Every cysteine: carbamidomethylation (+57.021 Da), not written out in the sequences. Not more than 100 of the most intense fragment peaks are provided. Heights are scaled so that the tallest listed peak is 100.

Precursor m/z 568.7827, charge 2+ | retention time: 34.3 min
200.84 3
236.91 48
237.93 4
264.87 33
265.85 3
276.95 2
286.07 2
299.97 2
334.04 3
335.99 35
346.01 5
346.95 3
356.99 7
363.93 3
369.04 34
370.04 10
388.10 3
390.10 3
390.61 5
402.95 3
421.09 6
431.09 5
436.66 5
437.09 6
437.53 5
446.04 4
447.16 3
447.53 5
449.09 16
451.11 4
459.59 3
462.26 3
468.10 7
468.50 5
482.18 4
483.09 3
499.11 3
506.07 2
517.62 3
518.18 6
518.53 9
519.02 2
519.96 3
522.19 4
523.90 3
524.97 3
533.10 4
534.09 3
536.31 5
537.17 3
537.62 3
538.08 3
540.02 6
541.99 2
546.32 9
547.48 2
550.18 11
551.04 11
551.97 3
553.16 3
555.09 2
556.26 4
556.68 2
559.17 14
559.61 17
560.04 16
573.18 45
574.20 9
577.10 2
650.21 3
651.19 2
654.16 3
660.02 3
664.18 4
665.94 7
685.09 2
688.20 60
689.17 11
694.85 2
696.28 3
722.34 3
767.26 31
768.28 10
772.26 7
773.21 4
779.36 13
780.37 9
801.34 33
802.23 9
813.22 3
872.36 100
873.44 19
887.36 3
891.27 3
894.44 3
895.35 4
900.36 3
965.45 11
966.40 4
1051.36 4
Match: TYALDPETAR, probability 99%
Modifications: none | Molecular formula: C49H77N13O18 | Calculated mass: 1135.5510 Da | Precursor error: -0.1 ppm | Matched intensity: 53% | Order not shown by the fragments: P6-T8, A9-R10
Fragment ions: y5 = 573.18 | y6 = 688.20 | y7 = 801.34 | y8 = 872.36 | y9++ = 518.53 | b2 = 264.87 | b3 = 335.99 | b4 = 449.09 | b8 = 891.27 | b4-H2O = 431.09 | b7-H2O = 772.26 | a2 = 236.91 | a4 = 421.09 | parent-H2O++ = 559.61 | y5 iso1 = 574.20 | y6 iso1 = 689.17 | b7-H2O iso1 = 773.21 | y7 iso1 = 802.23 | y8 iso1 = 873.44

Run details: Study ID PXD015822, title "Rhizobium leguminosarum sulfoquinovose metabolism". The biological source of the sample is Rhizobium cf. leguminosarum. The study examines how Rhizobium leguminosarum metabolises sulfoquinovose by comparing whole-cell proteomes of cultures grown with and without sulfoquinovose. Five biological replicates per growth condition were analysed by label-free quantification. Sample conditions: material: whole cell lysate; treatment: sulfoquinovose. The protease used was trypsin. Instrument = LTQ Orbitrap Elite; fragmentation = CID. Expect fragment mass errors of up to 0.5 m/z.